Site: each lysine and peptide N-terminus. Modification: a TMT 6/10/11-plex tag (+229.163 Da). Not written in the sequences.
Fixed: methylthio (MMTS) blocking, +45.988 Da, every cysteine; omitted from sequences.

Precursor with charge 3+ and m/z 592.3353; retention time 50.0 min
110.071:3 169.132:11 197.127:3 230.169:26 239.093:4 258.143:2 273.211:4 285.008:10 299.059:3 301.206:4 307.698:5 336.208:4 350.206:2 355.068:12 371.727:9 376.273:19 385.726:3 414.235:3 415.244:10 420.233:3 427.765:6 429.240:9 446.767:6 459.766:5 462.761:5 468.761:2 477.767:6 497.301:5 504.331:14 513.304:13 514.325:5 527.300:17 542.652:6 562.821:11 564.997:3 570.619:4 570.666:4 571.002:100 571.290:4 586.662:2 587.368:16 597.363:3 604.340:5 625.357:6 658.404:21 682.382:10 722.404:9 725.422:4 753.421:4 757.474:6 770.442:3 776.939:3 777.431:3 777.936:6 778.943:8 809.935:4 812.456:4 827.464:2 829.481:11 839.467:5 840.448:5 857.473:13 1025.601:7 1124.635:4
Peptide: ARGQGASPVAM(ox)QK
Probability: 0.99
Close rivals: none found
Modified residues: oxidation on M11
Molecular formula: C69[13C]8H133N21[15N]2O22S
Bonds covered: 10 of 12
Residues the ladder does not order: R2-G3, Q4-G5
Ions assigned:
  376.273 y1
  504.331 y2
  722.404 y4
  459.766 y6^2+
  301.206 b1
  514.325 b3
  350.206 b5^2+
  770.442 b6
  385.726 b6^2+
  857.473 b7
  429.240 b7^2+
  477.767 b8^2+
  527.300 b9^2+
  1124.635 b10
  562.821 b10^2+
  587.368 y3-CH4SO
  658.404 y4-CH4SO
  757.474 y5-CH4SO
  427.765 y6-CH4SO^2+
  497.301 b3-NH3
  625.357 b4-NH3
  682.382 b5-NH3
  753.421 b6-NH3
  839.467 b7-H2O
  840.448 b7-NH3
  420.233 b7-H2O^2+
  468.761 b8-H2O^2+
  273.211 a1
  829.481 a7
  571.002 parent-CH4SO^3+
  586.662 parent-NH3^3+
  230.169 intact tag

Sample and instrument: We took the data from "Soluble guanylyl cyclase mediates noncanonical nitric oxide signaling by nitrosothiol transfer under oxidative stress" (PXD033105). Species in the dataset: Mus musculus and Rattus norvegicus. Proteins were digested with trypsin. Mass spectrometer used: Q Exactive HF.